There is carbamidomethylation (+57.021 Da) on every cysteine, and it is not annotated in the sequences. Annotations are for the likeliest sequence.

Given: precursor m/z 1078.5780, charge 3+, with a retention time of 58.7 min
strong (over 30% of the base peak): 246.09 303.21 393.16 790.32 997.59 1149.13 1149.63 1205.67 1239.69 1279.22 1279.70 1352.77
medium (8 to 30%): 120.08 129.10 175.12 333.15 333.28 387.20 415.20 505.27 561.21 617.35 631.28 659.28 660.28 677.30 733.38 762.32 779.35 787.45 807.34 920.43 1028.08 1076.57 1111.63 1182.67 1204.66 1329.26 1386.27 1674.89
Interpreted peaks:
m/z 175.12: y1
m/z 303.21: y2
m/z 505.27: y4
m/z 733.38: y6
m/z 1076.57: y9
m/z 1204.66: y10
m/z 1674.89: y14
m/z 1028.08: y18^2+
m/z 1149.13: y21^2+
m/z 1205.67: y22^2+
m/z 1279.22: y23^2+
m/z 246.09: b2
m/z 393.16: b3
m/z 677.30: b6
m/z 561.21: b5-NH3
m/z 660.28: b6-NH3
m/z 807.34: b7-NH3
m/z 920.43: b8-NH3
m/z 333.15: int. NFA
m/z 120.08: imm. F
m/z 1149.63: y21^2+ isotope
ID: MNFANVFIGANPLAVDLLEKMLVLDSDKR
Certainty: 0.90
PTMs: none | Chemical formula: C145H237N37O42S2 | Calculated mass: 3232.6988 Da | Mass error: +4.1 ppm | Source protein: Mitogen-activated protein kinase 14 (MAPK14, Q16539) | Position in protein: 268-296 | Protein's organism: Homo sapiens | Observed mass: 3232.712 Da

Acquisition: Taxonomy: Homo sapiens. The proteins had been digested by trypsin. Precursor fragmentation: HCD.